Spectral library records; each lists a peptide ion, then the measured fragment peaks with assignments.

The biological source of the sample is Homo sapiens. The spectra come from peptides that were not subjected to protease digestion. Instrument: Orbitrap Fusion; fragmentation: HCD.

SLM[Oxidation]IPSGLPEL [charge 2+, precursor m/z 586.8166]
84.044 15 E-H2O immonium
84.081 41
86.096 45 L/I immonium
89.060 9
102.055 8 E immonium
110.071 17
120.081 42
129.102 54
132.102 10 y1
133.086 9
136.076 11
173.129 12 a2
173.479 20
199.108 15
227.103 25
233.165 44
243.134 13 y2-H2O
261.160 30
305.159 11
327.203 11
348.160 28 b3
358.198 80 y3
390.204 20
392.241 9
393.212 10
433.249 8 a4
437.237 10
456.761 8
461.244 32 b4
481.261 8
514.373 27
535.763 9
551.007 12
555.688 12
556.146 8
557.027 9
564.013 8
564.456 9
573.636 13
573.729 16
573.811 11
576.026 9
577.672 8
577.946 11
578.323 57
578.513 9
593.704 8
594.947 9
601.871 9
605.969 13
625.782 9
642.670 10
644.033 9
645.324 9 b6
686.422 10
702.352 15 b7
712.389 66 y7
783.475 100
815.436 58 b8
912.514 20
935.505 13
979.530 19
1023.560 16
1041.532 10 b10
How sure: firm, 99%

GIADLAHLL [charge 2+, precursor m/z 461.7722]
83.603 2
86.096 45 L/I immonium
91.057 4
110.071 31 H immonium
118.086 4
132.102 2 y1
136.087 3
141.066 1
143.118 100 a2
159.076 2 AD-CO internal
167.055 3
171.113 38 b2
173.476 2
173.486 5
181.108 3 AH-CO internal
183.112 2
183.149 4
185.165 2
187.071 2 AD internal
197.129 2
200.139 9
201.123 2
205.118 1
209.103 8 AH internal
211.144 3
223.155 6 HL-CO internal
228.134 4
242.150 6 b3
245.186 2 y2
251.150 9 HL internal
279.109 1
300.155 4 IAD internal
304.177 1
308.196 2
322.187 8 LAH internal
357.176 3 b4
359.028 23
376.719 4 y7 2+
382.245 12 y3
392.193 2
409.220 2
429.089 12
435.271 2 y4-H2O
437.214 4 DLAH internal
445.120 18
452.766 4 precursor-H2O 2+
453.281 11 y4
468.281 3
470.260 3 b5
480.256 7
486.292 3
508.251 13
513.309 2
550.298 3
566.366 8 y5
593.341 3
621.335 11
678.354 2 b7
678.419 4
681.392 16 y6
696.427 4
734.417 2 y7-H2O
752.429 68 y7
791.439 3 b8
How sure: firm, 99%

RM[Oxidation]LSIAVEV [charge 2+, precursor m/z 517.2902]
84.044 17 E-H2O immonium
84.081 9
86.096 43 L/I immonium
102.055 25 E immonium
110.071 3
118.086 31 y1
120.081 16
129.102 13
132.102 5
136.076 7
143.118 6 AV-CO internal
146.582 4
146.590 5
146.597 10
146.605 15
146.615 27
146.623 13
146.631 8
146.639 5
146.647 4
154.050 5
157.134 6
171.113 3 AV internal
173.129 12 LS-CO internal
183.113 23 LS-H2O internal
187.144 9
201.124 11 LS internal
215.139 4
229.119 69 y2-H2O
233.165 5
235.075 4
247.129 27 y2
261.160 3
300.156 3 AVE internal
344.695 9 b6 2+
346.198 6 y3
394.229 27 b7 2+
399.238 4
399.739 18
444.754 3
449.745 3 b8-H2O 2+
458.751 50 b8 2+
504.261 7 b4
507.223 20
508.283 6 precursor-H2O 2+
525.352 8
553.348 6 b5-CH4SO
589.350 6 a5
596.389 20
617.345 26 b5
624.384 27 b6-CH4SO
660.389 7 a6
688.382 74 b6
695.457 27
701.414 4
721.436 6
723.452 18 b7-CH4SO
759.455 13 a7
787.450 100 b7
797.466 4
798.471 16
824.501 6
852.495 10 b8-CH4SO
916.492 31 b8
How sure: firm, 98%

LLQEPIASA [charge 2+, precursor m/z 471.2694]
84.044 13 E-H2O immonium
84.081 27
86.096 100 L/I immonium
90.055 16 y1
101.071 15 Q immonium
102.055 6 E immonium
118.086 5
129.102 5
131.082 7
132.102 21
146.594 6
146.603 10
146.611 23
146.620 13
146.628 9
157.134 16 IA-CO internal
159.076 18 y2-H2O
177.087 59 y2
183.149 16 PI-CO internal
185.092 10
185.129 12 IA internal
185.165 6
199.181 16 a2
211.144 9 PI internal
213.087 16
227.176 12 b2
230.114 9 y3-H2O
242.150 5 LQ internal
248.124 10 y3
258.109 10 QE internal
268.166 5
282.181 9 PIA internal
286.176 5
344.182 20
344.704 8
355.161 6 QEP internal
355.234 9 b3
369.214 5 PIAS internal
371.195 5 LQE internal
371.530 5
383.229 8
397.172 9
397.209 8
406.237 10
415.219 8
426.745 6
427.254 15
440.251 6 y5-H2O
458.261 13 y5
462.263 14 precursor-H2O 2+
481.285 4
484.277 17 b4
515.283 5
528.267 17
599.305 6
694.413 18 b6
697.353 5 y7-H2O
698.279 6
698.366 6
758.357 5
765.450 38 b7
793.372 4
811.381 18
852.482 9 b8
How sure: firm, 99%

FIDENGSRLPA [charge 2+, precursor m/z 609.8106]
86.096 17 L/I immonium
91.057 5
110.071 6
120.081 28 F immonium
129.102 8
136.076 11
146.505 3
146.528 4
146.543 3
146.551 4
146.559 5
146.566 6
146.574 6
146.582 8
146.589 11
146.597 22
146.605 34
146.614 60
146.623 28
146.631 18
146.639 11
146.647 9
146.654 6
146.662 5
146.670 4
146.677 5
146.685 4
167.055 9
173.128 11
187.108 17 y2
201.124 10
217.082 3
221.084 5
225.043 4
229.118 4
233.165 22 a2
239.095 29
249.161 3
261.160 8 b2
268.978 3
285.010 24
299.062 25
303.021 4
332.218 8
344.977 5
355.070 100
373.081 10
376.187 4 b3
415.036 4
418.995 8
552.767 5
564.798 4
565.245 4
576.299 4
577.128 6
577.815 3
600.349 5 y6
714.390 10 y7
843.431 12 y8
919.431 4 b8
940.448 4 y9-H2O
941.455 5
958.458 29 y9
1032.509 16 b9
How sure: firm, 99%

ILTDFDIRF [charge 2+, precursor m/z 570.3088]
84.044 4
84.081 27
86.096 100 L/I immonium
90.055 31
101.071 10
120.081 55 F immonium
129.066 5
129.102 14
136.076 3
147.076 80
171.113 4
173.481 4
183.149 3
185.165 2
197.165 4
199.181 23 a2
201.124 3
213.160 3
214.192 3
217.082 3
227.176 15 b2
229.118 6
231.149 3
235.108 5
242.187 3
253.166 3
260.161 7
263.103 9
288.203 8
305.161 3 y2-NH3
323.245 3
341.255 8
374.135 4
376.187 5 FDI internal
392.146 3
410.172 3
435.272 22 y3
470.298 5
487.770 2 b8 2+
496.777 4
497.279 6
522.257 3
525.288 9
550.300 5 y4
561.305 20 precursor-H2O 2+
617.367 10
669.324 3
697.367 10 y5
732.393 19
747.331 4
766.373 3
798.366 3
812.394 8 y6
851.467 4
861.451 4
879.461 39
913.442 52 y7
923.427 2
965.554 2
992.545 45
993.548 51
1026.525 7 y8
1049.567 5
1050.570 6
How sure: firm, 99%